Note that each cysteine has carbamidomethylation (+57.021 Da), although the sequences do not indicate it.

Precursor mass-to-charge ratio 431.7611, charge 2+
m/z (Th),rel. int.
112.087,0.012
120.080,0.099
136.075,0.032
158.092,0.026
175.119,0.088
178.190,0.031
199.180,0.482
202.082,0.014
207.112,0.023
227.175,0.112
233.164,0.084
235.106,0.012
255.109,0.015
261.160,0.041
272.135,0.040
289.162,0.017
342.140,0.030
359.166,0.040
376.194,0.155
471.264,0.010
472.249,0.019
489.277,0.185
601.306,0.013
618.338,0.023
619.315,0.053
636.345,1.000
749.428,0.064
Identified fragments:
636.345,y5
199.180,a2
489.277,y4
376.194,y3
227.175,b2
120.080,Imm-F
175.119,y1
233.164,internal-IF-CO
749.428,y6
619.315,y5-NH3
261.160,internal-IF
272.135,y2-NH3
359.166,y3-NH3
158.092,y1-NH3
618.338,y5-H2O
472.249,y4-NH3
289.162,y2
202.082,internal-SN
112.087,Imm-R-NH3
471.264,y4-H2O
Assignment: LIFLSNR
Certainty: 50%
Other contenders: LLFLSNR (prob. 50%)
The sequence fits with Ile and with Leu.
Observed mass: 861.508 Da

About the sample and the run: Deep-scale proteomes of cell line models used in SARS-CoV-2 research (Calu-3, Caco-2, ACE2-transfected A549, Vero E6) and proteome changes upon viral infection of Vero E6 cells, reanalysed here. Cell lysate digested and fractionated offline (about 48 fractions); fractions analysed by LC-MS/MS on an Orbitrap Fusion Lumos, processed with MaxQuant. The protease here was trypsin. Acquired on Orbitrap Fusion Lumos.